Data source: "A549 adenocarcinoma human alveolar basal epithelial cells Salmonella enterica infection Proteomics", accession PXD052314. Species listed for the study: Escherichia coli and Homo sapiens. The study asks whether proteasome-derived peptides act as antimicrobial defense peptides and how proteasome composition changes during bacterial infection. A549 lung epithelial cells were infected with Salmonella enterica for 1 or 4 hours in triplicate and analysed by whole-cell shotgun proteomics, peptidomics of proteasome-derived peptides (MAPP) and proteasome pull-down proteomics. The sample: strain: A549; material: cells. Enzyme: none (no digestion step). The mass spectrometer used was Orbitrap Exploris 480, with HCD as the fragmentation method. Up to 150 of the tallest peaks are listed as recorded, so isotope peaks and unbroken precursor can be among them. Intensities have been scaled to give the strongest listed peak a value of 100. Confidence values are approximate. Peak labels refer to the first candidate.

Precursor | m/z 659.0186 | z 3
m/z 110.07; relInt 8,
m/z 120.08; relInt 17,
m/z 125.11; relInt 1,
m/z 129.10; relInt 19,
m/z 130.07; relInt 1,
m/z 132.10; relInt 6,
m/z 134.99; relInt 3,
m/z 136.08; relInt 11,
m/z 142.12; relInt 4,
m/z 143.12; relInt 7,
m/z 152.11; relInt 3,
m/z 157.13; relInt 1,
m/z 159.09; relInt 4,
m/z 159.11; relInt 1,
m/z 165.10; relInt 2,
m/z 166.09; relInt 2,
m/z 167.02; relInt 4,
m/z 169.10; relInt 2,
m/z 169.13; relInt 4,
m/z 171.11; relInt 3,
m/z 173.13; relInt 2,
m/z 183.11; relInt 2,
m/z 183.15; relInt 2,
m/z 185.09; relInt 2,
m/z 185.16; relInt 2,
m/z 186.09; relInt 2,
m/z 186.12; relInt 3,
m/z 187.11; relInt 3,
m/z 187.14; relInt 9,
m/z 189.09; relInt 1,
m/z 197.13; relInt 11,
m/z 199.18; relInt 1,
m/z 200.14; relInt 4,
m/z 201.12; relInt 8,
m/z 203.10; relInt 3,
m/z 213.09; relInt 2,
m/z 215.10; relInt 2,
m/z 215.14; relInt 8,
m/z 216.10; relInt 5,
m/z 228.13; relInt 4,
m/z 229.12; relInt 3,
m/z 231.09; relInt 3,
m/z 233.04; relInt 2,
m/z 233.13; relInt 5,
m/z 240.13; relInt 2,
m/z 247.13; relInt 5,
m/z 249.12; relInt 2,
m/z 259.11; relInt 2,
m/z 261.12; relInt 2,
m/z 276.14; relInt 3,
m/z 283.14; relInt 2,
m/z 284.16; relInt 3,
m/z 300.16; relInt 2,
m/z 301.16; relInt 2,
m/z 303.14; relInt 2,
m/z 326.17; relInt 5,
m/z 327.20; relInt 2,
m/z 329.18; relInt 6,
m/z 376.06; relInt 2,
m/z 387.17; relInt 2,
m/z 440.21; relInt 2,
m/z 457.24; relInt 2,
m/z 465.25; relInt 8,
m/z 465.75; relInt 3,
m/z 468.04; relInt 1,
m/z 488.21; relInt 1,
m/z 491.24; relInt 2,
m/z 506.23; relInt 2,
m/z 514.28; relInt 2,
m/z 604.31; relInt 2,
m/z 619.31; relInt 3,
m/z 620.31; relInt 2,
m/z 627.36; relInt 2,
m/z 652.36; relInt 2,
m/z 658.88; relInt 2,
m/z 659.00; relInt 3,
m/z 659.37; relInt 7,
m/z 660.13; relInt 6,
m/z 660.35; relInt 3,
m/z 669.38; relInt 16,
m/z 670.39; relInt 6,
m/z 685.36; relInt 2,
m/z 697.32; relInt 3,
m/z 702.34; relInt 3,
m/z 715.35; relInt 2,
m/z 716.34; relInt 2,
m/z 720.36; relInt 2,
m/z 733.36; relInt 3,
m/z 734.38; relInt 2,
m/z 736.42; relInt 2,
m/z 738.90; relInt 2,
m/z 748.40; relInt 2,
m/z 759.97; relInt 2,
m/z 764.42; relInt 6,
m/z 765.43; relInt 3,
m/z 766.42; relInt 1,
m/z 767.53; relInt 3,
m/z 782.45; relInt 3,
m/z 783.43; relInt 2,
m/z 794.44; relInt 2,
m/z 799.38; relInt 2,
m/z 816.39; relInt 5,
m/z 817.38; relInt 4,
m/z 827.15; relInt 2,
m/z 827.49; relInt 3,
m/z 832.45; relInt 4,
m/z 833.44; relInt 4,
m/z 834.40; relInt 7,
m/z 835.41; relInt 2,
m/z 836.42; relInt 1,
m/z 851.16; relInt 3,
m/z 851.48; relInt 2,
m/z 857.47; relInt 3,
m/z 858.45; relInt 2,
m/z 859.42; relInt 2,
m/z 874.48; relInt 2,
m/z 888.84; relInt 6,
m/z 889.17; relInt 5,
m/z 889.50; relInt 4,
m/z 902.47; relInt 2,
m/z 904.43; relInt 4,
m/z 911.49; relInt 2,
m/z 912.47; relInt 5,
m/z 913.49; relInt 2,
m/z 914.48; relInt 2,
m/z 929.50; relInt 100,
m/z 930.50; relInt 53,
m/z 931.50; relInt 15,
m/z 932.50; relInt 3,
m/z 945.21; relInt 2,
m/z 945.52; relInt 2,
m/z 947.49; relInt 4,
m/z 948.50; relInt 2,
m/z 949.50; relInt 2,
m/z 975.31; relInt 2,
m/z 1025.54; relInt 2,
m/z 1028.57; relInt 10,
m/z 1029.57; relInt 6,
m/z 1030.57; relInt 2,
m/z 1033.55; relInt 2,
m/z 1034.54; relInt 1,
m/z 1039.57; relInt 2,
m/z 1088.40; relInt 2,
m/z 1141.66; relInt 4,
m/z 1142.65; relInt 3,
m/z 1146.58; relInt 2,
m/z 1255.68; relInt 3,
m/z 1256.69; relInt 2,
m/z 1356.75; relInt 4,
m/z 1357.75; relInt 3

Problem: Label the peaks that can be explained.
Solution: y(1) +F (166.09), y(2) +H (303.14), y(5) +PRI (669.38), y(6) +Y (832.45), y(7) +P (929.50), y(7)^2+ (465.25), y(8) +V (1028.57), y(9) +L (1141.66), y(10) +N (1255.68), y(11) +T (1356.75), b(2) +LT (215.14), b(5) +EFQ (619.31), b(6) +T (720.36), b(7) +N (834.40), b(8) +L (947.49), y(5)-17 (652.36), y(7)-17 (912.47), y(12)-17^2+ (734.38), b(2)-18 (197.13), b(3)-18 (326.17), b(6)-18 (702.34), b(7)-18 (816.39), b(7)-17 (817.38), a(2) (187.14), int(NL-28) (200.14), int(TN) (216.10), int(NL) (228.13), int(PY-28) (233.13), int(PY) (261.12), int(FQ) (276.14), int(NLV) (327.20), int(TNL) (329.18), int(QTNL) (457.24), int(PYPR) (514.28), int(PYPRIH) (764.42), imm. H (110.07), imm. F (120.08), imm. Y (136.08), y(7)^2+ isotope (465.75), b(5) isotope (620.31), y(5) isotope (670.39), int(PYPRIH) isotope (765.43), int(PYPRIH) 2nd isotope (766.42), y(6) isotope (833.44), y(7) isotope (930.50), y(7) 2nd isotope (931.50), y(7) 3rd isotope (932.50), y(8) isotope (1029.57), y(8) 2nd isotope (1030.57), y(10) isotope (1256.69), y(11) isotope (1357.75)

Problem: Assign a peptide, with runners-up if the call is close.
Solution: LTEFQTNLVPYPRIHF (99%)

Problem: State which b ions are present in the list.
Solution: b2, b5, b6, b7 and b8.

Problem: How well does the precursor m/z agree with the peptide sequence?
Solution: Computed m/z 659.0194, giving -1.2 ppm error.